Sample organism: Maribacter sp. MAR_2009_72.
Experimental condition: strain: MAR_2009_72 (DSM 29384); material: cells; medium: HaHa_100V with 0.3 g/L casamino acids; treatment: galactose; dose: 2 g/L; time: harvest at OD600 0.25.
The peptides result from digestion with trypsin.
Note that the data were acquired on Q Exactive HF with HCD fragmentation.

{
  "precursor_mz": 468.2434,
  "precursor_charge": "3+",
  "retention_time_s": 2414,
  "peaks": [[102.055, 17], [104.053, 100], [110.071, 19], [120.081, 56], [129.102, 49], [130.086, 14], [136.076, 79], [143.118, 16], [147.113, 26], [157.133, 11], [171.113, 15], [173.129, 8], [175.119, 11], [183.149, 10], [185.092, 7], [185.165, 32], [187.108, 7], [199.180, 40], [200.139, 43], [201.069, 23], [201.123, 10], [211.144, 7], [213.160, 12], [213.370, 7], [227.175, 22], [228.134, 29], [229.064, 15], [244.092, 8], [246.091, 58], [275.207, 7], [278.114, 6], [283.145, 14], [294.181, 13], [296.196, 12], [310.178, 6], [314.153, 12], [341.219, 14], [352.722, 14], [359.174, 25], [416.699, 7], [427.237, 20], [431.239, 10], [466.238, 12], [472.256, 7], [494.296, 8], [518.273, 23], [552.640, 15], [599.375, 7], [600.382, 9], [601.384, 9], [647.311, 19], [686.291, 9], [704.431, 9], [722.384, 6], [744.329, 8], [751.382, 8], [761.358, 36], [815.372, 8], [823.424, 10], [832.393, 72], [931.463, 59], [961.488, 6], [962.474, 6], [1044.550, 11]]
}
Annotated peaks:
147.113  y1 +K
294.181  y2 +F
431.239  y3 +H
518.273  y4 +S
647.311  y5 +E
761.358  y6 +N
832.393  y7 +A
416.699  y7^2
931.463  y8 +V
466.238  y8^2
1044.550  y9 +I
246.091  b2 +MN
359.174  b3 +L
472.256  b4 +I
129.102  y1-18
130.086  y1-17
744.329  y6-17
815.372  y7-17
229.064  b2-17
143.118  internal-VA-28
171.113  internal-VA
185.165  internal-IV-28
199.180  internal-LI-28
200.139  internal-NL-28
213.160  internal-IV
227.175  internal-LI
228.134  internal-NL
244.092  internal-NE
341.219  internal-NLI
102.055  E immonium
104.053  M immonium
110.071  H immonium
120.081  F immonium
Matches:
#1 MNLIVANESHFK	near certain, 99%
PTMs: none
Share of listed intensity explained: 70%
Bond coverage: 10 of 11
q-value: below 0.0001
Protein: N-acetyltransferase domain-containing protein (SAMN05192540_0693, A0A1H4K232)